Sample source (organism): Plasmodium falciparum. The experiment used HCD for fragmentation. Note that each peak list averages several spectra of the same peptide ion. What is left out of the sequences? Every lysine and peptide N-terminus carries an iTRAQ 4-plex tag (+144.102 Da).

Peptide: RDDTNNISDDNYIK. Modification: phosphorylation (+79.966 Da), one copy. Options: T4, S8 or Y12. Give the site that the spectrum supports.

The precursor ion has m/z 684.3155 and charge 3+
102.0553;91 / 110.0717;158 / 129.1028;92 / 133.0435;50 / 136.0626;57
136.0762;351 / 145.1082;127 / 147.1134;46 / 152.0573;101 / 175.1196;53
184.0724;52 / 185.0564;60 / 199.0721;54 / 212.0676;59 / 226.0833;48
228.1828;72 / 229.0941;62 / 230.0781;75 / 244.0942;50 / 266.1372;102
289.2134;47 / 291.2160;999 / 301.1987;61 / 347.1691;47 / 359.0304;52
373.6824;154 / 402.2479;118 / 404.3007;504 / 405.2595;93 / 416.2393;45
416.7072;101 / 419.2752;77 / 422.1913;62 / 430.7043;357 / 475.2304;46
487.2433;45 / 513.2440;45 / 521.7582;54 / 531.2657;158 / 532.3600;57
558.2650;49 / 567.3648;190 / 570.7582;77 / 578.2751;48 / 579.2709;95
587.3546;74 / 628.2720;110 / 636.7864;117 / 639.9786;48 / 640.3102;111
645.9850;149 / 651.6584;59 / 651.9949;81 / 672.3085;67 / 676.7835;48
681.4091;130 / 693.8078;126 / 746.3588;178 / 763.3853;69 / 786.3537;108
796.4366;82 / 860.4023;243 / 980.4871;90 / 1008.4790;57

Ion(s) b6++ at 430.7043, b5 at 746.3588 and b6 at 860.4023: match for S8, no match for T4. S8 accounts for y3 at 567.3648, y4 at 681.4091 and y5 at 796.4366, which Y12 cannot do. Localized to S8: RDDTNNIS[Phospho]DDNYIK.

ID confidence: near certain, 99%
Fragment ions:
- y1, 291.22
- y2, 404.30
- b6++, 430.70
- immonium Y, 136.08
- b6, 860.40
- y3, 567.36
- b5, 746.36
- b3, 531.27
- b5++, 373.68
- y4, 681.41
- cleaved tag, 145.11
- b11-H3PO4++, 693.81
- b10-H3PO4++, 636.79
- b3++, 266.14
- b9-H3PO4++, 579.27
- y7-H3PO4, 980.49
- y5, 796.44
- prec-H3PO4+++ 13C, 651.99
- int. DN, 230.08
- b6-NH3++, 422.19
- int. NN, 229.09
- prec-H3PO4+++, 651.66
- b8-H3PO4++, 521.76
- b7++, 487.24
- b2, 416.24